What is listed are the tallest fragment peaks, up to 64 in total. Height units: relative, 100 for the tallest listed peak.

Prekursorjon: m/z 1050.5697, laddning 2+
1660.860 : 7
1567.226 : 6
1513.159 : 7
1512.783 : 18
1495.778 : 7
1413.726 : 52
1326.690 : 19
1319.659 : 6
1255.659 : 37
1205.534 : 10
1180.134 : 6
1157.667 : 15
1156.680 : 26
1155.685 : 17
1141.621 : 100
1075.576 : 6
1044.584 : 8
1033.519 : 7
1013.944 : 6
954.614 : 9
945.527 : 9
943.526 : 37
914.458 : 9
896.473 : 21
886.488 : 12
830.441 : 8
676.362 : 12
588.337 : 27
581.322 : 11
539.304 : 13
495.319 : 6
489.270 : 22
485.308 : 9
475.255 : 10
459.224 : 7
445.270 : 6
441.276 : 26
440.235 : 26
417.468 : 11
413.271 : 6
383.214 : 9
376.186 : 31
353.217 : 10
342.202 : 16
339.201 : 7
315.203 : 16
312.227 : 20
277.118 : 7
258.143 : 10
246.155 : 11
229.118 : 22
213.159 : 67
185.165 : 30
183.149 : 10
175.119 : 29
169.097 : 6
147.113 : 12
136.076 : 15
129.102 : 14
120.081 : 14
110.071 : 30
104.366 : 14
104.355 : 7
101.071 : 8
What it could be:
#1 VLVEFVSANPTGPLHVGHAR, 0.99
Elemental formula: C95H150N28O26
Backbone bonds with an ion: 16 of 19
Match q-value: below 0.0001
Protein: Arginine--tRNA ligase (argS, Q7WDQ0)
Location: 122-141
Fragment ions:
175.119	y1
246.155	y2
383.214	y3
440.235	y4
539.304	y5
676.362	y6
886.488	y8
943.526	y9
1141.621	y11
1255.659	y12
1326.690	y13
1413.726	y14
1512.783	y15
830.441	y16 2+
213.159	b2
312.227	b3
441.276	b4
588.337	b5
1495.778	y15-NH3
185.165	a2
413.271	a4
229.118	internal VE
258.143	internal VSA
277.118	internal EF
342.202	internal LVE
376.186	internal VEF
475.255	internal VEFV
489.270	internal LVEF
110.071	Imm-H
120.081	Imm-F

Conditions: The biological material was derived from Bordetella bronchiseptica. Digestion of the proteins employed trypsin. Instrument | Q Exactive.